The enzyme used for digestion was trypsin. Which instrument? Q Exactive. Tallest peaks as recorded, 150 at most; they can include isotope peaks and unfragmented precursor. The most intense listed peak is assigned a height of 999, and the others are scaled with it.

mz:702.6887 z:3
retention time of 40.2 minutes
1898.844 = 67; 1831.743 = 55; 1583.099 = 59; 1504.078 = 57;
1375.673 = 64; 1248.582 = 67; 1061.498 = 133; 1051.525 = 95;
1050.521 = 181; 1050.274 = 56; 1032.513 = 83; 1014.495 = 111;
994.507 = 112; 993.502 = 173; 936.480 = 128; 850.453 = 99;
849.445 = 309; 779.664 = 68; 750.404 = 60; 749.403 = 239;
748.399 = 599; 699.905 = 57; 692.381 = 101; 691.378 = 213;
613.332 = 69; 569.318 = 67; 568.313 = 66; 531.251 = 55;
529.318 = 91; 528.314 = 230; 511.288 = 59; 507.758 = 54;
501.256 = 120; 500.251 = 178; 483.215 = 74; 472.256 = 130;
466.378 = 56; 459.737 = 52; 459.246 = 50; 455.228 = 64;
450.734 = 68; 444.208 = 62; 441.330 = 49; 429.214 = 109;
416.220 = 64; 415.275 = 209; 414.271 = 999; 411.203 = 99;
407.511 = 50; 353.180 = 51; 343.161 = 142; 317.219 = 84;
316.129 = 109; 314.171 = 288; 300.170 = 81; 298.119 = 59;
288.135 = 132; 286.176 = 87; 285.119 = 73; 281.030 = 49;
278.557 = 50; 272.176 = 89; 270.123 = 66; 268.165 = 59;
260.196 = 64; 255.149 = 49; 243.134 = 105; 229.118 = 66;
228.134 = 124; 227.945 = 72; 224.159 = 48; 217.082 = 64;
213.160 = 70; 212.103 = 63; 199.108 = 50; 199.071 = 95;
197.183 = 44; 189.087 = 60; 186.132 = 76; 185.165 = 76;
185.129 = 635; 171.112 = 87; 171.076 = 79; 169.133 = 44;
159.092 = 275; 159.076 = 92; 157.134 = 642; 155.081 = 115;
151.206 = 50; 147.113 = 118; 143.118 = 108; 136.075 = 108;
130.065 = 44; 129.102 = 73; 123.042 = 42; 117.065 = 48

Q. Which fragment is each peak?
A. 147.113 = y1 | 260.196 = y2 | 317.219 = y3 | 414.271 = y4 | 528.314 = y5 | 691.378 = y6 | 748.399 = y7 | 849.445 = y8 | 936.480 = y9 | 993.502 = y10 | 1050.521 = y11 | 185.129 = b2 | 314.171 = b3 | 500.251 = b4 | 613.332 = b5 | 129.102 = y1-H2O | 511.288 = y5-NH3 | 416.220 = y8-H2O++ | 459.737 = y9-H2O++ | 1032.513 = y11-H2O | 1248.582 = y13-H2O | 157.134 = a2 | 286.176 = a3 | 472.256 = a4 | 143.118 = LG-CO internal | 155.081 = PG internal | 159.076 = TG internal | 171.076 = ST-H2O internal | 171.112 = LG internal | 189.087 = ST internal | 199.071 = DT-H2O internal | 212.103 = NP internal | 217.082 = DT internal | 228.134 = LGG internal | 229.118 = ID internal | 243.134 = LE internal | 268.165 = PGL internal | 272.176 = WL-CO internal | 288.135 = EW-CO internal | 298.119 = EW-H2O internal | 300.170 = WL internal | 316.129 = EW internal | 343.161 = GGID internal | 411.203 = LEW-H2O internal | 429.214 = LEW internal | 136.075 = imm. Y | 159.092 = imm. W | 186.132 = b2 isotope | 415.275 = y4 isotope | 501.256 = b4 isotope | 529.318 = y5 isotope | 692.381 = y6 isotope | 749.403 = y7 isotope | 750.404 = y7 2nd isotope | 850.453 = y8 isotope | 994.507 = y10 isotope | 1051.525 = y11 isotope

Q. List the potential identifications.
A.
  ALEWLGGIDTGGSTGYNPGLK, probability 0.99

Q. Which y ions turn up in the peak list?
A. y1, y2, y3, y4, y5, y6, y7, y8, y9, y10 and y11.

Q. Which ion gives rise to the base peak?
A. Peak at m/z 414.271, assigned y4: the last 4 residues (PGLK), charge 1+.

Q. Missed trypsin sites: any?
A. No.